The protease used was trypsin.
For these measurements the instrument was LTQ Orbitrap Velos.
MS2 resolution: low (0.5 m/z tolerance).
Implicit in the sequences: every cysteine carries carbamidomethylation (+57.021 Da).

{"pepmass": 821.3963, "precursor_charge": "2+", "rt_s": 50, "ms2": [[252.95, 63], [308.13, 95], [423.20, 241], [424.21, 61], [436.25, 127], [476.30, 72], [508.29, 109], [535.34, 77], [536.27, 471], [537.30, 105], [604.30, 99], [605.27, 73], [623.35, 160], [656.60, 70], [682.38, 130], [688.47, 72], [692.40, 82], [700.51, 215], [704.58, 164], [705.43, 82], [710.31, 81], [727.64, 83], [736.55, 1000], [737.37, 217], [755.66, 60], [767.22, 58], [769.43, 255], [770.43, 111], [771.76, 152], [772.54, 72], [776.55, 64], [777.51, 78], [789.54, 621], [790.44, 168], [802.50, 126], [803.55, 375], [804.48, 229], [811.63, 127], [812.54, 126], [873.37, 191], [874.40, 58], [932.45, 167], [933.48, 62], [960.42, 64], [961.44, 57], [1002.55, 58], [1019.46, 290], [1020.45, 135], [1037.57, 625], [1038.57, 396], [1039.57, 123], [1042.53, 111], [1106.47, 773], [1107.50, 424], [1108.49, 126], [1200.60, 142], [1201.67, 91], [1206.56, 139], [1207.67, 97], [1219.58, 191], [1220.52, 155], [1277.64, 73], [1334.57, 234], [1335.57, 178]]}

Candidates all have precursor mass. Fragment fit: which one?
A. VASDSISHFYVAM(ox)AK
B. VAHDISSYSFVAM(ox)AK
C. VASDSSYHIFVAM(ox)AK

Chosen: B (VAHDISSYSFVAM(ox)AK).

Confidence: 0.99
Ions assigned: 308.13 b3; 423.20 b4; 424.21 b4+i; 436.25 y4; 508.29 a5; 535.34 y5; 536.27 b5; 537.30 b5+i; 623.35 b6; 682.38 y6; 692.40 b7-H2O; 710.31 b7; 736.55 y13²⁺; 769.43 y7; 770.43 y7+i; 771.76 y14²⁺; 873.37 b8; 874.40 b8+i; 932.45 y8; 933.48 y8+i; 960.42 b9; 1002.55 y9-NH3; 1019.46 y9; 1020.45 y9+i; 1106.47 y10; 1206.56 b11; 1207.67 b11+i; 1219.58 y11; 1220.52 y11+i; 1277.64 b12; 1334.57 y12; 1335.57 y12+i